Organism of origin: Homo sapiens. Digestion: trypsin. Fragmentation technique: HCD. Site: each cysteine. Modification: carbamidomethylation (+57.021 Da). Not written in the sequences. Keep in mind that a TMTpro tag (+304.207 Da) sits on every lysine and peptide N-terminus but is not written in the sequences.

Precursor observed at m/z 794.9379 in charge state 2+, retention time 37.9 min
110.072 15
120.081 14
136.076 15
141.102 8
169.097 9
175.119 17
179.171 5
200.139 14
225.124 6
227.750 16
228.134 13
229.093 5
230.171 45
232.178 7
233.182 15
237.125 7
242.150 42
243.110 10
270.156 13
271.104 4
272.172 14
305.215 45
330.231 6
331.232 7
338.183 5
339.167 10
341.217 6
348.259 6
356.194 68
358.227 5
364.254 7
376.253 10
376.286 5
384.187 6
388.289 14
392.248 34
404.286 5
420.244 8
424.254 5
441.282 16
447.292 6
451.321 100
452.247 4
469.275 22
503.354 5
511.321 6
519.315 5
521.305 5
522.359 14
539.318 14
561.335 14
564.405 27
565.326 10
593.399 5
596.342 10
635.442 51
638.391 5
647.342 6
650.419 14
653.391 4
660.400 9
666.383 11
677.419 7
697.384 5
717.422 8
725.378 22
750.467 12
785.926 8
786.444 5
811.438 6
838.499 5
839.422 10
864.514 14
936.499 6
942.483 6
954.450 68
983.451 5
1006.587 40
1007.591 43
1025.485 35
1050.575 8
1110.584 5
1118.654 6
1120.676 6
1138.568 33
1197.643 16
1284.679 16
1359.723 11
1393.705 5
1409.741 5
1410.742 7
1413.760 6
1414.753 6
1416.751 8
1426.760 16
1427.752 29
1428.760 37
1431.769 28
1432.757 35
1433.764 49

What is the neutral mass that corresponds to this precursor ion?
Subtract 1.00728 from the m/z and multiply the result by 2: 1587.861 Da.

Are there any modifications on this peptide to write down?
Modifications to report: none.

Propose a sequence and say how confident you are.
SFGENDALK
Probability correct: 90%

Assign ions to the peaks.
451.32,y1
954.45,b6
635.44,y3
305.22,intact tag
1025.49,b7
392.25,b1
1138.57,b8
564.41,y2
725.38,b4
1197.64,y8
864.51,y5
120.08,immonium F
539.32,b2
750.47,y4
596.34,b3
839.42,b5
1050.58,y7
364.25,a1
511.32,a2
697.38,a4
521.31,b2-H2O